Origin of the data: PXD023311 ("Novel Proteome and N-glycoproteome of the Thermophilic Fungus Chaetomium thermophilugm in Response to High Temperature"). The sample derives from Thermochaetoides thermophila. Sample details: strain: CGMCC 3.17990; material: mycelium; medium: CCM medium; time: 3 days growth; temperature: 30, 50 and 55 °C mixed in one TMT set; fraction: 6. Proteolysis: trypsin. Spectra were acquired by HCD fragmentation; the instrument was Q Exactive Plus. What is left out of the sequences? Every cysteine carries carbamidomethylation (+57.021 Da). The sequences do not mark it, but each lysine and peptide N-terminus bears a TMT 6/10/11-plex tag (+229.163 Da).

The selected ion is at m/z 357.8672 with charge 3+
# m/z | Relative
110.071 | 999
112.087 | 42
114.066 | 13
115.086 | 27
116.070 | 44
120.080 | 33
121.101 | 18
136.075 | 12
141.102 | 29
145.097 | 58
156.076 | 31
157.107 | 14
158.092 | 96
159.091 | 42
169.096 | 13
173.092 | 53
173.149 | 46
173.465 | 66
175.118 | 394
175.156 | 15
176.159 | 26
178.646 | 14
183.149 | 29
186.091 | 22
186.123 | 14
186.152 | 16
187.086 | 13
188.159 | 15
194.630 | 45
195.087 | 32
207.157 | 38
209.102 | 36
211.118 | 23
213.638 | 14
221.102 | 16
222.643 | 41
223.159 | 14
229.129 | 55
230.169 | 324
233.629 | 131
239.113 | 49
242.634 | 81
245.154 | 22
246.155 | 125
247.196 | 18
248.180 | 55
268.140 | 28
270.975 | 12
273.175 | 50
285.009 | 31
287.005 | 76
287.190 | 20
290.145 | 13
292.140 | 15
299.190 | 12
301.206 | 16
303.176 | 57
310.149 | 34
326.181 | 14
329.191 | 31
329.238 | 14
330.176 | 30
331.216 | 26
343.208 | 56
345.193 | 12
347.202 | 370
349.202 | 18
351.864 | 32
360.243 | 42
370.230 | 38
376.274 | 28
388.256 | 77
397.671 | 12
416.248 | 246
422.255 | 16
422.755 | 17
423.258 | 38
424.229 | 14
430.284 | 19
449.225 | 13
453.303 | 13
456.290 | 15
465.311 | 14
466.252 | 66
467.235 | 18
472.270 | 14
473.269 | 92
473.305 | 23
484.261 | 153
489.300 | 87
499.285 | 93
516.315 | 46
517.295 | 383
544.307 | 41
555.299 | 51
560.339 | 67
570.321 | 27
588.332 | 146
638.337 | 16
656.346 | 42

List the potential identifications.
WTAHTAR
Reliability: high

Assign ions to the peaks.
110.071 imm H | 112.087 imm R-NH3 | 145.097 TA-CO internal | 157.107 y1-H2O | 158.092 y1-NH3 | 159.091 imm W | 173.092 TA internal | 175.118 y1 | 209.102 AH internal | 211.118 HT-CO internal | 221.102 HT-H2O internal | 229.129 y2-NH3 | 230.169 tag ion | 233.629 y4-H2O(2+) | 239.113 HT internal | 242.634 y4(2+) | 246.155 y2 | 292.140 TAH-H2O internal | 310.149 TAH internal | 329.191 y3-H2O | 330.176 y3-NH3 | 347.202 y3 | 351.864 p-H2O(3+) | 388.256 a1 | 416.248 b1 | 466.252 y4-H2O | 467.235 y4-NH3 | 484.261 y4 | 489.300 a2 | 499.285 b2-H2O | 517.295 b2 | 555.299 y5 | 560.339 a3 | 570.321 b3-H2O | 588.332 b3 | 638.337 y6-H2O | 656.346 y6